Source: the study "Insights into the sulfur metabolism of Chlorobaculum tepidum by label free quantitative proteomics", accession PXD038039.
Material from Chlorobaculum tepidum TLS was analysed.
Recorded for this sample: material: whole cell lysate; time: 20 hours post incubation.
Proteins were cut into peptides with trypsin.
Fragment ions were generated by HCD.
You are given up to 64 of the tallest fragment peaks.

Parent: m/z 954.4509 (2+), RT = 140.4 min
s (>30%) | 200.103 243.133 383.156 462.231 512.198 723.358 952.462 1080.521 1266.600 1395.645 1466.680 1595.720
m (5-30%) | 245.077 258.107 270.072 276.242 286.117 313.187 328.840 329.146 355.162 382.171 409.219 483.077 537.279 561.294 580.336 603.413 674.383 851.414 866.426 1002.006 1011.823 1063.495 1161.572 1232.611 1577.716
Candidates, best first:
  GAALEAEWQTQWQSFR: confident
Monoisotopic mass: 1906.8962 Da; Matched intensity: 60%; Bond coverage: 11 of 15; From protein: Transketolase (tkt, Q8KBB9); Taxon: Chlorobaculum tepidum; Precursor neutral mass: 1906.887 Da; Order taken from the database: G1-A3, S14-R16
Labelled peaks: b3 (200.103), int(LE) (243.133), b4 (313.187), y3 (409.219), y4 (537.279), y5 (723.358), y6 (851.414), y7 (952.462), y8-17 (1063.495), y8 (1080.521), y9 (1266.600), y10 (1395.645), y11 (1466.680), y12-18 (1577.716), y12 (1595.720)